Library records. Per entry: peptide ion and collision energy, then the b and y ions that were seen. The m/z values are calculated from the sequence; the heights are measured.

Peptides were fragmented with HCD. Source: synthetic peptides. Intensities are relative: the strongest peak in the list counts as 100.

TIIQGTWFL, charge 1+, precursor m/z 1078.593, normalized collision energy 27
[
mz:751.377 int:100 <y(6)>,
mz:800.430 int:88 <b(7)>,
mz:614.351 int:85 <b(6)>,
mz:864.461 int:69 <y(7)>,
mz:947.499 int:62 <b(8)>,
mz:215.139 int:52 <b(2)>,
mz:513.303 int:42 <b(5)>,
mz:456.282 int:40 <b(4)>,
mz:328.223 int:35 <b(3)>,
mz:465.250 int:29 <y(3)>,
mz:623.319 int:21 <y(5)>,
mz:279.170 int:17 <y(2)>,
mz:566.297 int:6 <y(4)>
]

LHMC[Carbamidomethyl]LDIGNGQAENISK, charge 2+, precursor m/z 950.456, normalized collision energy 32
[
mz:251.150 int:100 <b(2)>,
mz:382.191 int:52 <b(3)>,
mz:1017.496 int:43 <y(10)>,
mz:770.332 int:38 <b(6)>,
mz:893.914 int:29 <y(16)++>,
mz:883.416 int:24 <b(7)>,
mz:234.145 int:19 <y(2)>,
mz:461.272 int:19 <y(4)>,
mz:542.221 int:19 <b(4)>,
mz:1130.580 int:19 <y(11)>,
mz:1245.607 int:19 <y(12)>,
mz:1518.722 int:19 <y(14)>,
mz:1649.762 int:19 <y(15)>,
mz:846.432 int:14 <y(8)>,
mz:655.305 int:10 <b(5)>,
mz:661.352 int:10 <y(6)>,
mz:1358.691 int:10 <y(13)>,
mz:590.314 int:5 <y(5)>,
mz:1239.561 int:5 <b(11)>
]

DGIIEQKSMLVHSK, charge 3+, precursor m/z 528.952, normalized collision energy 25
[
mz:650.358 int:100 <y(11)++>,
mz:529.295 int:44 <y(9)++>,
mz:593.816 int:23 <y(10)++>,
mz:286.140 int:19 <b(3)>,
mz:706.900 int:8 <y(12)++>,
mz:583.356 int:7 <y(5)>,
mz:470.272 int:5 <y(4)>,
mz:371.204 int:4 <y(3)>,
mz:801.429 int:4 <y(7)>,
mz:173.056 int:3 <b(2)>,
mz:234.145 int:3 <y(2)>,
mz:714.397 int:3 <y(6)>,
mz:147.113 int:2 <y(1)>,
mz:399.224 int:2 <b(4)>,
mz:465.265 int:2 <y(8)++>,
mz:735.411 int:2 <y(13)++>,
mz:871.452 int:2 <b(8)>,
mz:929.524 int:2 <y(8)>,
mz:292.182 int:1 <y(5)++>,
mz:401.218 int:1 <y(7)++>,
mz:436.230 int:1 <b(8)++>,
mz:558.292 int:1 <b(10)++>,
mz:656.325 int:1 <b(6)>,
mz:1002.492 int:1 <b(9)>
]

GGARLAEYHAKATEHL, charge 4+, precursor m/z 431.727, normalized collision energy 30
[
mz:556.294 int:100 <y(15)+++>,
mz:537.286 int:85 <y(14)+++>,
mz:453.743 int:81 <y(8)++>,
mz:269.161 int:59 <y(2)>,
mz:535.275 int:56 <y(9)++>,
mz:655.352 int:48 <b(7)>,
mz:342.188 int:45 <b(4)>,
mz:132.102 int:41 <y(1)>,
mz:769.420 int:41 <y(7)>,
mz:599.796 int:37 <y(10)++>,
mz:570.288 int:34 <y(5)>,
mz:698.383 int:33 <y(6)>,
mz:357.186 int:31 <y(9)+++>,
mz:531.602 int:29 <b(15)+++>,
mz:526.310 int:28 <b(6)>,
mz:455.272 int:26 <b(5)>,
mz:115.050 int:25 <b(2)>,
mz:635.315 int:24 <y(11)++>,
mz:385.214 int:20 <y(7)++>,
mz:499.251 int:19 <y(4)>,
mz:818.416 int:17 <b(8)>,
mz:513.607 int:16 <y(13)+++>,
mz:478.241 int:14 <b(9)++>,
mz:398.203 int:13 <y(3)>,
mz:513.759 int:11 <b(10)++>,
mz:302.831 int:10 <y(8)+++>,
mz:171.598 int:9 <b(4)++>,
mz:228.140 int:9 <b(5)++>,
mz:263.658 int:8 <b(6)++>,
mz:691.857 int:8 <y(12)++>,
mz:328.180 int:6 <b(7)++>,
mz:349.695 int:5 <y(6)++>,
mz:577.807 int:5 <b(11)++>,
mz:250.129 int:4 <y(4)++>,
mz:485.916 int:4 <b(14)+++>,
mz:906.479 int:4 <y(8)>,
mz:186.087 int:3 <b(3)>,
mz:409.219 int:3 <b(12)+++>
]

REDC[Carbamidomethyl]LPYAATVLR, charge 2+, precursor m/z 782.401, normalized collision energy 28
[
mz:401.178 int:100 <b(3)>,
mz:1163.624 int:90 <y(10)>,
mz:175.119 int:46 <y(1)>,
mz:1389.683 int:30 <b(12)>,
mz:890.509 int:28 <y(8)>,
mz:1407.694 int:22 <y(12)>,
mz:674.293 int:15 <b(5)>,
mz:1003.594 int:13 <y(9)>,
mz:1177.531 int:13 <b(10)>,
mz:1278.651 int:13 <y(11)>,
mz:934.409 int:12 <b(7)>,
mz:1276.599 int:11 <b(11)>,
mz:503.227 int:10 <b(8)++>,
mz:286.151 int:9 <b(2)>,
mz:1076.483 int:9 <b(9)>,
mz:538.745 int:5 <b(9)++>,
mz:589.269 int:5 <b(10)++>,
mz:386.176 int:4 <b(6)++>,
mz:561.209 int:4 <b(4)>,
mz:387.271 int:3 <y(3)>,
mz:488.319 int:3 <y(4)>,
mz:1005.446 int:3 <b(8)>
]

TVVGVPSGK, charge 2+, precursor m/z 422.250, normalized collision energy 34
[
mz:388.219 int:100 <y(4)>,
mz:201.123 int:27 <b(2)>,
mz:643.377 int:24 <y(7)>,
mz:544.309 int:14 <y(6)>,
mz:204.134 int:11 <y(2)>,
mz:291.166 int:10 <y(3)>,
mz:487.287 int:4 <y(5)>,
mz:147.113 int:1 <y(1)>
]

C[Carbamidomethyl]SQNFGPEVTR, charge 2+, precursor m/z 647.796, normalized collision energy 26
[
mz:658.352 int:100 <y(6)>,
mz:919.463 int:42 <y(8)>,
mz:805.420 int:37 <y(7)>,
mz:601.330 int:30 <y(5)>,
mz:637.240 int:18 <b(5)>,
mz:1047.522 int:18 <y(9)>,
mz:276.167 int:17 <y(2)>,
mz:248.070 int:14 <b(2)>,
mz:376.129 int:13 <b(3)>,
mz:490.171 int:13 <b(4)>,
mz:375.235 int:7 <y(3)>,
mz:175.119 int:6 <y(1)>,
mz:524.265 int:5 <y(9)++>,
mz:1134.554 int:5 <y(10)>,
mz:694.261 int:3 <b(6)>,
mz:567.781 int:2 <y(10)++>,
mz:1019.425 int:2 <b(9)>
]

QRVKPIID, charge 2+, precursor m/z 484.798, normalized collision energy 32
[
mz:512.330 int:100 <b(4)>,
mz:722.467 int:80 <b(6)>,
mz:361.737 int:71 <b(6)++>,
mz:247.129 int:53 <y(2)>,
mz:305.195 int:47 <b(5)++>,
mz:418.279 int:25 <b(7)++>,
mz:285.167 int:15 <b(2)>,
mz:457.266 int:13 <y(4)>,
mz:384.235 int:11 <b(3)>,
mz:609.383 int:6 <b(5)>,
mz:134.045 int:3 <y(1)>,
mz:256.669 int:2 <b(4)++>,
mz:360.213 int:1 <y(3)>,
mz:585.361 int:1 <y(5)>,
mz:684.429 int:1 <y(6)>
]

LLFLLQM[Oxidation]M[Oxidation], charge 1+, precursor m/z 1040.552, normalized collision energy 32
[
mz:374.244 int:100 <b(3)>,
mz:313.089 int:52 <y(2)>,
mz:487.328 int:48 <b(4)>,
mz:227.175 int:43 <b(2)>,
mz:441.147 int:42 <y(3)>,
mz:166.053 int:23 <y(1)>,
mz:554.231 int:21 <y(4)>,
mz:600.412 int:16 <b(5)>,
mz:667.315 int:12 <y(5)>
]